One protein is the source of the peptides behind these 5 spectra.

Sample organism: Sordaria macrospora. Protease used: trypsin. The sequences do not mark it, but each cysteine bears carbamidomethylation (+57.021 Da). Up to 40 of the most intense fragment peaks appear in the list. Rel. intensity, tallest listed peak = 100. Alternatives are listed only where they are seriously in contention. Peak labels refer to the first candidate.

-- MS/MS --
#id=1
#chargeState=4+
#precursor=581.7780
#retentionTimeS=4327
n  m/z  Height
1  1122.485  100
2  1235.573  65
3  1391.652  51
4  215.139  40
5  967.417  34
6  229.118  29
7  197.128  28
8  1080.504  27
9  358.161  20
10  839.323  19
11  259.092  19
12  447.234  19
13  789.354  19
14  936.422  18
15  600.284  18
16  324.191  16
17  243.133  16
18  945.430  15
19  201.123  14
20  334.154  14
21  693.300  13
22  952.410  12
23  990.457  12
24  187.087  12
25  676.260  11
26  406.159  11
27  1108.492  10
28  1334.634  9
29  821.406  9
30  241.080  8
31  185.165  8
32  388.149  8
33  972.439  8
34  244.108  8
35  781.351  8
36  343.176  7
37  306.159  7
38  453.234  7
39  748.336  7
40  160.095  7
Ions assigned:
447.234 → y3
693.300 → y5
821.406 → y6
936.422 → y7
1122.485 → y9
1235.573 → y10
1334.634 → y11
1391.652 → y12
243.133 → b2
600.284 → b5
990.457 → b8
324.191 → b3-H2O
453.234 → b4-H2O
972.439 → b8-H2O
215.139 → a2
201.123 → internal VE-CO
229.118 → internal VE
241.080 → internal EE-H2O
244.108 → internal WG
259.092 → internal EE
306.159 → internal FW-CO
334.154 → internal FW
343.176 → internal WGV
358.161 → internal VEE
388.149 → internal EEF-H2O
406.159 → internal EEF
Peptide candidates:
- EIVEEFWGVIGEDKMDYKH | confident

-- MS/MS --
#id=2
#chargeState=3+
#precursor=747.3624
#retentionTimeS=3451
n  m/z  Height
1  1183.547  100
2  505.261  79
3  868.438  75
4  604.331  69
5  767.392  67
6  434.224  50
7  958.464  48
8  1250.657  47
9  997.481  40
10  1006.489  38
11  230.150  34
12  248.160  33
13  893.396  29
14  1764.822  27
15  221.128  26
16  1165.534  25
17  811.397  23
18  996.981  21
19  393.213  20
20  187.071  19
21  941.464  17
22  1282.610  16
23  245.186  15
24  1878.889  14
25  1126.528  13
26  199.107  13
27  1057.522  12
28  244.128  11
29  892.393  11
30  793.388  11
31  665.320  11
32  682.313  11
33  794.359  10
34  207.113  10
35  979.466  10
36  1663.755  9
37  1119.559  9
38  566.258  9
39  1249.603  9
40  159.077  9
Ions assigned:
248.160 → y2
434.224 → y4
505.261 → y5
604.331 → y6
767.392 → y7
868.438 → y8
997.481 → y9
1126.528 → y10
1183.547 → y11
1282.610 → y12
230.150 → b2
393.213 → b3
811.397 → b7
958.464 → b8
244.128 → y5-H2O 2+
979.466 → y9-H2O
1165.534 → y11-H2O
793.388 → b7-H2O
159.077 → internal GE-CO
187.071 → internal GE
566.258 → internal PSFSF
Peptide candidates:
- TKYPSFSFVGEETYVAGETK | confident

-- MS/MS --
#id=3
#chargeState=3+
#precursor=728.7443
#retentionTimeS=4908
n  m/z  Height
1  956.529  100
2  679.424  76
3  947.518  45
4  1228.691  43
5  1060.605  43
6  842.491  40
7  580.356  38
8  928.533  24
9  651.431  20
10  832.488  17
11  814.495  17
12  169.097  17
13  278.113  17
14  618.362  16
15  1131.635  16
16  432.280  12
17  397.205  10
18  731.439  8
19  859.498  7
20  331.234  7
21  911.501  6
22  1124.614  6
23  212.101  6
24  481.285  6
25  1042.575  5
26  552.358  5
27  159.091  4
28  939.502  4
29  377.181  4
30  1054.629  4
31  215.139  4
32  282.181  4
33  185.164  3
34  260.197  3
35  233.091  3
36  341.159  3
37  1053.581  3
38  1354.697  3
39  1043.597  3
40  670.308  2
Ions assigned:
260.197 → y2
331.234 → y3
432.280 → y4
618.362 → y5
731.439 → y6
832.488 → y7
947.518 → y8
1060.605 → y9
1131.635 → y10
1228.691 → y11
481.285 → b5
580.356 → b6
679.424 → b7
842.491 → b8
956.529 → b9
1053.581 → b10
1124.614 → b11
814.495 → y7-H2O
1042.575 → y9-H2O
939.502 → b9-NH3
552.358 → a6
651.431 → a7
928.533 → a9
169.097 → internal PA
212.101 → internal NP
215.139 → internal TL
278.113 → internal YN
282.181 → internal PAL
377.181 → internal VYN
397.205 → internal PALD
159.091 → W immonium
Peptide candidates:
- RPAVGVVYNPALDTLWTAIK | confident

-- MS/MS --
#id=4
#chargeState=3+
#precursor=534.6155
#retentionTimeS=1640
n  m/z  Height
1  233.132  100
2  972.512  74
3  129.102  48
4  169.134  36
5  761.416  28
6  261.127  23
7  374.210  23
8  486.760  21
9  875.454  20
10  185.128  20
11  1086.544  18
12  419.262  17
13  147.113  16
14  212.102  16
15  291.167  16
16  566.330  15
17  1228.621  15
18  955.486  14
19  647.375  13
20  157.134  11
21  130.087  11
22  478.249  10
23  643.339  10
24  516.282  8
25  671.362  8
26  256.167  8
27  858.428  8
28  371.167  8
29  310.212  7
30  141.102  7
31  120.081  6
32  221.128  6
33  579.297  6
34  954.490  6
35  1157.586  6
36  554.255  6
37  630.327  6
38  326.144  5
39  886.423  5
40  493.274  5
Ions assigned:
147.113 → y1
291.167 → y3
419.262 → y4
647.375 → y6
761.416 → y7
875.454 → y8
972.512 → y9
486.760 → y9 2+
1086.544 → y10
1157.586 → y11
579.297 → y11 2+
1228.621 → y12
671.362 → y13 2+
261.127 → b2
374.210 → b3
516.282 → b5
630.327 → b6
129.102 → y1-H2O
130.087 → y1-NH3
858.428 → y8-NH3
954.490 → y9-H2O
955.486 → y9-NH3
478.249 → y9-NH3 2+
310.212 → b3-CH4SO
566.330 → b6-CH4SO
233.132 → a2
157.134 → internal LA-CO
185.128 → internal LA
212.102 → internal NP
256.167 → internal LAA
326.144 → internal NPN
554.255 → internal PNNID
Peptide candidates:
- M[Oxidation]ILAANPNNIDKGSK | confident

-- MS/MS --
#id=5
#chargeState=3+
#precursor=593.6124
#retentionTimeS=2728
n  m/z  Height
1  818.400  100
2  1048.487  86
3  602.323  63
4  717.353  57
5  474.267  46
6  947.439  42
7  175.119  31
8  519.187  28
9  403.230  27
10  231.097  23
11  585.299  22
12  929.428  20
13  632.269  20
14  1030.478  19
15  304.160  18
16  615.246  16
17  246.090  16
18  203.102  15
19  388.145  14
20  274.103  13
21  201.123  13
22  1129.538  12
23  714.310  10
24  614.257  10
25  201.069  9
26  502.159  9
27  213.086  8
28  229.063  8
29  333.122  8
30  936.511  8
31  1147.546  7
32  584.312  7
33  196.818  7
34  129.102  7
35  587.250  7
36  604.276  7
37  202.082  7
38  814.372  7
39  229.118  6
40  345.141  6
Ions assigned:
175.119 → y1
304.160 → y2
403.230 → y3
474.267 → y4
602.323 → y5
717.353 → y6
818.400 → y7
947.439 → y8
1048.487 → y9
1147.546 → y10
246.090 → b2
333.122 → b3
519.187 → b5
632.269 → b6
584.312 → y5-H2O
585.299 → y5-NH3
929.428 → y8-H2O
1030.478 → y9-H2O
1129.538 → y10-H2O
229.063 → b2-NH3
502.159 → b5-NH3
614.257 → b6-H2O
615.246 → b6-NH3
714.310 → b7-NH3
814.372 → b8-H2O
604.276 → a6
201.123 → internal VT
202.082 → internal NS
203.102 → internal TE-CO
213.086 → internal TE-H2O
229.118 → internal DI
231.097 → internal TE
274.103 → internal SAD
345.141 → internal TDQ
388.145 → internal NSAD
Peptide candidates:
- MNSADIVTETDQAVER | confident

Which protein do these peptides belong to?
Inositol-1-monophosphatase (SMACR_00999, A0A8S8ZN28).

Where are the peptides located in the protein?
MILAANPNNIDKGSK (23-37), MNSADIVTETDQAVER (38-53), TKYPSFSFVGEETYVAGETK (61-80), RPAVGVVYNPALDTLWTAIK (117-136), EIVEEFWGVIGEDKMDYKH (287-305).

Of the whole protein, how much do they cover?
Of 305 residues, they cover 90 (30%).